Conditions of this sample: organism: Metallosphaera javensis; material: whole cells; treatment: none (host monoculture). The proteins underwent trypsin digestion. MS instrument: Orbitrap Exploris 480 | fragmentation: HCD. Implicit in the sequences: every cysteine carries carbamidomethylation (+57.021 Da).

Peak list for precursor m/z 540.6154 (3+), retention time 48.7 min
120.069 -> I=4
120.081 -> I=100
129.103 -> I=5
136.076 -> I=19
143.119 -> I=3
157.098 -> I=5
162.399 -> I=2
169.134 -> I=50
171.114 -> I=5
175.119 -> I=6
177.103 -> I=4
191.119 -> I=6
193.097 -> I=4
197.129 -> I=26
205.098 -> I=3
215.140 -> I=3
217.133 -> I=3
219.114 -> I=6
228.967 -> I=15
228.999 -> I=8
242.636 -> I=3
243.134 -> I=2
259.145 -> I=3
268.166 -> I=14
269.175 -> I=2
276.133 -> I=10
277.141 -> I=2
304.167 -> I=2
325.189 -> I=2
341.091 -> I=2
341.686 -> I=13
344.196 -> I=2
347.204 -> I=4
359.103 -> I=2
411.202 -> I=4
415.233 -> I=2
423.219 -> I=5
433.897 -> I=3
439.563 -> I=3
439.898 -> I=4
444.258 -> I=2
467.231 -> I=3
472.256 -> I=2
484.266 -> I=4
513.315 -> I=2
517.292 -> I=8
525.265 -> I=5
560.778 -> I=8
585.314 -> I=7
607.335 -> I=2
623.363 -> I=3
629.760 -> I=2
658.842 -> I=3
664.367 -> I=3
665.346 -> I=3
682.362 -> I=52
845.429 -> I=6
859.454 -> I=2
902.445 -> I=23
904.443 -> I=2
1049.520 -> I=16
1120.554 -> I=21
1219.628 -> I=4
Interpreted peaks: immonium F at 120.081 | y(6)+ at 682.362 | int(PV-CO) at 169.134 | int(PV) at 197.129 | y(8)+ at 902.445 | y(10)+ at 1120.554 | immonium Y at 136.076 | y(9)+ at 1049.520 | int(PVA) at 268.166 | y(6)++ at 341.686 | int(AFG) at 276.133 | y(10)++ at 560.778 | y(5)+ at 585.314 | y(1)+ at 175.119 | int(AF-CO) at 191.119 | y(7)+ at 845.429 | int(AF) at 219.114 | b(2)+ at 157.098 | int(VA) at 171.114 | y(9)++ at 525.265 | y(7)++ at 423.219 | a(2)+ at 129.103 | y(12)+++ 13C at 439.898 | y(3)+ at 347.204 | int(GF-CO) at 177.103 | int(THTA) at 411.202 | y(4)+ at 484.266 | y(11)+ at 1219.628 | y(12)+++ at 439.563 | y(12)++ at 658.842 | y(6)-NH3+ at 665.346 | int(VA-CO) at 143.119 | y(4)++ at 242.636 | int(GF) at 205.098 | y(4)-NH3+ at 467.231 | int(PVAFG) at 472.256 | int(FPVA) at 415.233 | b(3)+ at 304.167 | int(FPV) at 344.196
Best match: VGFPVAFGYPTHTAR [secure]
Mods: none | Chemical formula: C77H110N20O19 | Precursor error: -0.8 ppm | Share of listed intensity explained: 85% | Backbone bonds with an ion: 12 of 14 | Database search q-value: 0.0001 | Stretches of unproven order: V1-G2, T13-A14